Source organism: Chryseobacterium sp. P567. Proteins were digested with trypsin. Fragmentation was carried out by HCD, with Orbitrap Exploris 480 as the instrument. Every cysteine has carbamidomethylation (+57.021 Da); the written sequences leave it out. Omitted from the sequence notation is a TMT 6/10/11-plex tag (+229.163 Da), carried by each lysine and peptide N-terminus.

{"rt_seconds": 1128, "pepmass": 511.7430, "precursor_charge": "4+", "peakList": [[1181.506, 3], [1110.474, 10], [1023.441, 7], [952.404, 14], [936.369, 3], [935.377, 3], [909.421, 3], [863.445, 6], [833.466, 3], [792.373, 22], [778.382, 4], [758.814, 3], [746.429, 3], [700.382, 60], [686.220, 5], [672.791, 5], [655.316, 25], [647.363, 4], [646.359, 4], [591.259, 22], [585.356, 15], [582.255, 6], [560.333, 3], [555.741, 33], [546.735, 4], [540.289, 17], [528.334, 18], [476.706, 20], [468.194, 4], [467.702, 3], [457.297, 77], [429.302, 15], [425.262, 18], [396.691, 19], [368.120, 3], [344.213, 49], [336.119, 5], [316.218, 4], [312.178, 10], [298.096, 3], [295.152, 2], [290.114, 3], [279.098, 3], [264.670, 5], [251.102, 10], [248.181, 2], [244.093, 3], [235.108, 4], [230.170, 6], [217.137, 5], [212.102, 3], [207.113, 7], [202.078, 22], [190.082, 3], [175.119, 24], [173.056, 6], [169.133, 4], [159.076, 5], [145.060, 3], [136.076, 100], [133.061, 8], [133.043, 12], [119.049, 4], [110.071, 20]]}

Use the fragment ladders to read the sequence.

Given a precursor m/z of 511.7430 and a charge of 4+, the neutral mass equals 2042.943 Da.

y ladder as read from the C-terminus, with water plus a proton (19.018) as the base:
y1 175.119: +156.101 = R
y2 312.178: +137.059 = H
y3 425.262: +113.084 = L/I
y4 540.289: +115.027 = D
y5 655.316: +115.027 = D
y6 792.373: +137.057 = H
y7 952.404: +160.031 = C(+57.02)
y8 1023.441: +71.037 = A
y9 1110.474: +87.033 = S
y10 1181.506: +71.032 = A
Gap between the last y ion and the whole peptide (MH+): 862.44 = a gap, not read here

b ladder, starting at 1.007 for a proton, read from the N-terminus:
b1 344.213: +343.206 = N with the terminal +229.16
b2 457.297: +113.084 = L/I
b3 528.334: +71.037 = A
b4 585.356: +57.022 = G
b5 700.382: +115.026 = D
b6 863.445: +163.063 = Y

So the match is NLAGDYASACHDDIHR, and its mass works out to 2042.943 Da. Telling L from I takes more than these masses.

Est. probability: 99%
Assigned peaks: 110.071 [H immonium], 133.043 [C(cam) immonium], 136.076 [Y immonium], 145.060 [GD-CO internal], 159.076 [AS internal], 173.056 [GD internal], 175.119 [y1], 207.113 [YA-CO internal], 230.170 [tag ion], 235.108 [YA internal], 244.093 [AGD internal], 251.102 [DY-CO internal], 279.098 [DY internal], 295.152 [y2-NH3], 298.096 [CH internal], 312.178 [y2], 316.218 [a1], 336.119 [GDY internal], 344.213 [b1], 368.120 [HDD internal], 396.691 [y6++], 425.262 [y3], 429.302 [a2], 457.297 [b2], 467.702 [y7-H2O++], 468.194 [y7-NH3++], 476.706 [y7++], 528.334 [b3], 540.289 [y4], 546.735 [y9-H2O++], 555.741 [y9++], 582.255 [y10-H2O++], 585.356 [b4], 591.259 [y10++], 655.316 [y5], 672.791 [y11++], 700.382 [b5], 758.814 [y13++], 792.373 [y6], 863.445 [b6], 935.377 [y7-NH3], 952.404 [y7], 1023.441 [y8], 1110.474 [y9], 1181.506 [y10]